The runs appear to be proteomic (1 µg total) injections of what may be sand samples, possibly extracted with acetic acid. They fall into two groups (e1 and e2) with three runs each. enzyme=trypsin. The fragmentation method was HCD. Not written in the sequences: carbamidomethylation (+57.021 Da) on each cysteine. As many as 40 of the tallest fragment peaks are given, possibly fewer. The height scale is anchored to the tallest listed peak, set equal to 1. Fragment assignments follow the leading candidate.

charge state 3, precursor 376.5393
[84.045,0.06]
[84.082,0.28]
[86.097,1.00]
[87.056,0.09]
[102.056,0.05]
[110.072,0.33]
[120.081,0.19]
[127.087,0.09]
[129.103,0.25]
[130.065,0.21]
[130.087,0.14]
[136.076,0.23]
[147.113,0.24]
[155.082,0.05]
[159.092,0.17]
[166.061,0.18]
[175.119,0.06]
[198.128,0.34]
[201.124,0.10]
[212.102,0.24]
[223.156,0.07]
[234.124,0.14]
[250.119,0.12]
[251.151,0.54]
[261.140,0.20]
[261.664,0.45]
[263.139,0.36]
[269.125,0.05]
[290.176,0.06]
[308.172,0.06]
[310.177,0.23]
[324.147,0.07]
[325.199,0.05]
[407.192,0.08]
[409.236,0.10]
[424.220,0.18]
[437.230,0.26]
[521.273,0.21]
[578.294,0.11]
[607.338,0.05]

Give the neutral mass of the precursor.
Evaluating 3 × (m/z − 1.00728) gives 1126.596 Da.

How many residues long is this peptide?
A total of 9 residues.

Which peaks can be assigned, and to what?
  84.082 imm. K-NH3
  86.097 imm. L/I
  87.056 imm. N
  110.072 imm. H
  127.087 internal GP-CO
  129.103 y1-H2O
  130.087 y1-NH3
  136.076 imm. Y
  147.113 y1
  155.082 internal GP
  159.092 imm. W
  212.102 internal PN
  223.156 a2
  251.151 b2
  261.140 y4²⁺
  269.125 internal GPN
  310.177 y2
  324.147 internal HW
  407.192 y3-NH3
  409.236 a3
  424.220 y3
  437.230 b3
  521.273 y4
  578.294 y5
  607.338 b5

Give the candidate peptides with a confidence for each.
IHWLGPNYK - almost certain